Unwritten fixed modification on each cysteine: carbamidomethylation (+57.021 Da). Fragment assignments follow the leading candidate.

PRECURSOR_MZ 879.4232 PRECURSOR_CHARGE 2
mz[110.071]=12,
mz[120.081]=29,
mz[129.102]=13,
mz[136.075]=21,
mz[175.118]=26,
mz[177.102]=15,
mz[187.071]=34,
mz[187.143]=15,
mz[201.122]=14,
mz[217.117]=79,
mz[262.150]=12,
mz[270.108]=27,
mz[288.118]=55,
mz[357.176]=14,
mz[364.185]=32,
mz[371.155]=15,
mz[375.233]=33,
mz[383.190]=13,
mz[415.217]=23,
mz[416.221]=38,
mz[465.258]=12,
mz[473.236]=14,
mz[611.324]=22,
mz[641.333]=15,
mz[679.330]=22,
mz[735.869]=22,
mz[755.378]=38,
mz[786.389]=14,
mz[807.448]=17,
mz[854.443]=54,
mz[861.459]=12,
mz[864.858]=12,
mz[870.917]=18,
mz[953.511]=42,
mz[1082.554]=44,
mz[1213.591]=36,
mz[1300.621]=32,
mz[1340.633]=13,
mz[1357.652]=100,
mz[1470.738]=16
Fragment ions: [(175.118, "y1 +R"), (262.150, "y2 +S"), (375.233, "y3 +L"), (641.333, "y5 +HE"), (755.378, "y6 +N"), (854.443, "y7 +V"), (953.511, "y8 +V"), (1082.554, "y9 +E"), (1213.591, "y10 +M"), (1300.621, "y11 +S"), (1357.652, "y12 +G"), (679.330, "y12++"), (1470.738, "y13 +L"), (735.869, "y13++"), (786.389, "y14++ +T"), (187.071, "b2 +GE"), (288.118, "b3 +T"), (1340.633, "y12-NH3"), (270.108, "b3-H2O"), (383.190, "b4-H2O"), (870.917, "p-NH3++"), (201.122, "LS internal"), (110.071, "H immonium")]
Candidate: GETLGSMEVVNHELSR [probable]
PTMs: none; Mass error: -5.4 ppm; Explained intensity: 64%; Protein match: Protein DEK-like (LOC116304107, A0A6P8ITV5); Location: 112-127; Precursor neutral mass: 1756.832 Da; Residues whose order the peaks leave open: G1-E2, H12-E13

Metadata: The sample material stems from Actinia fragacea. Experimental condition: extract: SDT buffer protein extract, trypsin digest. Enzyme used for proteolysis: trypsin. Recorded on Q Exactive HF.